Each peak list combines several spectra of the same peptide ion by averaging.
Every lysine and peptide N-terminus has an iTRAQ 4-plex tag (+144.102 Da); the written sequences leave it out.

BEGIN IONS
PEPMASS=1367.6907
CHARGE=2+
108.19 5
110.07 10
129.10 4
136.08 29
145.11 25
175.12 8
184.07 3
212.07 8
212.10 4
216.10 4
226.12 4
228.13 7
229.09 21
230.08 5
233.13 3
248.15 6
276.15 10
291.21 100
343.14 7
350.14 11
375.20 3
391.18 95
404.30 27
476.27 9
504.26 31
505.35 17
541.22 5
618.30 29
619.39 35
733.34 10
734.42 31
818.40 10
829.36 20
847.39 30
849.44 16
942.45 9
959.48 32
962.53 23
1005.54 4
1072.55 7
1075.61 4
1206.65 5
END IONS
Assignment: MDINNNILNNNNMILDDNTIK 0.99
PTMs: only the fixed ones; Monoisotopic mass: 2733.3669 Da; Cleavages seen: 15 of 20
Assigned peaks: 291.21 y1+, 404.30 y2+, 505.35 y3+, 619.39 y4+, 734.42 y5+, 849.44 y6+, 962.53 y7+, 1075.61 y8+, 1206.65 y9+, 276.15 b1+, 391.18 b2+, 504.26 b3+, 618.30 b4+, 959.48 b7+, 1072.55 b8+, 829.36 b6-NH3+, 942.45 b7-NH3+, 248.15 a1+, 476.27 a3+, 216.10 internal NT, 228.13 internal IN, 229.09 internal NN, 230.08 internal DN, 343.14 internal NNN, 145.11 intact tag

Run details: Species: Plasmodium falciparum. Frag. method: HCD.